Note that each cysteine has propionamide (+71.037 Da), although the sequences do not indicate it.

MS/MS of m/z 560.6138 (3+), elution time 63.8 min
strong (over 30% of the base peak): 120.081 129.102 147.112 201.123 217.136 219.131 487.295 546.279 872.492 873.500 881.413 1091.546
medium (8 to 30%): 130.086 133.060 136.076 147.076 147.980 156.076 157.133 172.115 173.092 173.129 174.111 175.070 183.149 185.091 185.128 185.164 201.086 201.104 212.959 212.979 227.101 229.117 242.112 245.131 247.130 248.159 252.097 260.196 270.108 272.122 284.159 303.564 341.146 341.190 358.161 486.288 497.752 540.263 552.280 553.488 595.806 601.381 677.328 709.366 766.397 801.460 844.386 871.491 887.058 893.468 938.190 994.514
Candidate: [Acetyl]-ASSTTVPLGFHYETK (0.99)
Calculated monoisotopic mass: 1678.8203 Da | Precursor error: -0.4 ppm | Explained intensity: 32% | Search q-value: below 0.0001 | Precursor neutral mass: 1678.820 Da | Stretches of unproven order: A1-S2, S3-T5, G9-F10, Y12-E13
Peak labels: y1 at 147.112, y2 at 248.159, y4 at 540.263, y5 at 677.328, y7 at 881.413, y8^2 at 497.752, y9 at 1091.546, y9^2 at 546.279, y10^2 at 595.806, b2 at 201.086, y1-18 at 129.102, y1-17 at 130.086, b3-18 at 270.108, a2 at 173.092, Imm-F at 120.081, Imm-Y at 136.076

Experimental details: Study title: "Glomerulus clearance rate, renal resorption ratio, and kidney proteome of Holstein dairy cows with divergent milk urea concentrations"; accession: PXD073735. Species: Bos taurus. Recorded for this sample: strain: German Holstein; material: kidney cortex and medulla; medium: total mixed ration, 15% crude protein. Proteolysis: trypsin. The instrument used was Q Exactive HF.